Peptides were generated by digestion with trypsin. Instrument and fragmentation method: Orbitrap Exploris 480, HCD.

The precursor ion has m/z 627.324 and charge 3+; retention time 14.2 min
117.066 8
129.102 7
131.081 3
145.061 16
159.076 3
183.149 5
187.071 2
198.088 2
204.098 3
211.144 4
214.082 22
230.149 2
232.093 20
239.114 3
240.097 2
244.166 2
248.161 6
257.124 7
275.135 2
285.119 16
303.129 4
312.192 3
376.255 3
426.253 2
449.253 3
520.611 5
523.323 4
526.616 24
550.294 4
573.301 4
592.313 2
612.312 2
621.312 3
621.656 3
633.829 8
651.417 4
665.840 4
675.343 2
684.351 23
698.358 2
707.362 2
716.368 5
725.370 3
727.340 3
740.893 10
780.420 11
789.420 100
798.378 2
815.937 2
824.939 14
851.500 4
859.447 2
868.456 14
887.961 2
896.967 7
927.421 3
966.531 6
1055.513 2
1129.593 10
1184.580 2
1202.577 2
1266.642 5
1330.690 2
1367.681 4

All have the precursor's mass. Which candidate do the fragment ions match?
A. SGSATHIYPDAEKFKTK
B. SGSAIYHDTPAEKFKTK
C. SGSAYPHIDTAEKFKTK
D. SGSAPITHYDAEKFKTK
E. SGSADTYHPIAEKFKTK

Select D (SGSAPITHYDAEKFKTK).

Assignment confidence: 0.99
Identified fragments: 117.066 -> a2, 129.102 -> y1-18, 131.081 -> int SA-28, 145.061 -> b2, 159.076 -> int SA, 183.149 -> int PI-28, 187.071 -> int DA, 204.098 -> a3, 211.144 -> int PI, 214.082 -> b3-18, 230.149 -> y2-18, 232.093 -> b3, 239.114 -> int TH, 248.161 -> y2, 275.135 -> a4, 285.119 -> b4-18, 303.129 -> b4, 312.192 -> int PIT, 376.255 -> y3, 426.253 -> y7^2, 449.253 -> int PITH, 523.323 -> y4, 550.294 -> y14^3, 612.312 -> int PITHY, 621.312 -> precursor-18^3, 621.656 -> precursor-17^3, 633.829 -> y10^2, 651.417 -> y5, 675.343 -> y11-18^2, 684.351 -> y11^2, 727.340 -> int PITHYD, 740.893 -> y12^2, 780.420 -> y13-18^2, 789.420 -> y13^2, 815.937 -> y14-18^2, 824.939 -> y14^2, 851.500 -> y7, 859.447 -> y15-18^2, 868.456 -> y15^2, 887.961 -> y16-18^2, 896.967 -> y16^2, 966.531 -> y8, 1129.593 -> y9, 1266.642 -> y10, 1367.681 -> y11